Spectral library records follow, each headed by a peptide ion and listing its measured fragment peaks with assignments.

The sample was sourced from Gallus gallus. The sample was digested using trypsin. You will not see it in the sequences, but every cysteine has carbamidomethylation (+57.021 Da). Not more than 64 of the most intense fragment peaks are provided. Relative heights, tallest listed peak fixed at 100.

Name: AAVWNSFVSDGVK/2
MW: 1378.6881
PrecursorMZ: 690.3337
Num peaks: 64
159.08 89
187.08 22
197.32 34
199.13 17
201.11 44
202.12 60
202.20 14
204.08 49
211.98 19
212.10 15
214.09 16
214.15 62 a3+
242.14 20
244.16 15
268.16 20
281.12 15
286.15 35
292.15 16
297.22 26
300.10 34
303.20 35 y3+
314.14 24
327.18 14
349.14 23
355.18 20
386.87 20
410.44 15
424.19 14
428.21 29
481.22 19
482.23 14
501.80 15
505.25 40 y5+
514.27 16
561.26 26 y10-NH3++
569.77 20 y10++
581.72 19
585.77 17
604.31 62 y6+
606.77 22
611.78 17
616.41 20
617.27 15
629.31 19
634.29 16
645.32 14
648.77 16
663.37 14
666.84 18
670.84 31
681.36 48
681.39 34
688.32 23
729.36 18
751.38 34 y7+
763.40 15
790.67 21
838.42 79 y8+
935.42 15 y9-NH3+
939.26 41
939.85 24
952.46 100 y9+
953.44 30
1138.53 70 y10+
Conf.: 0.99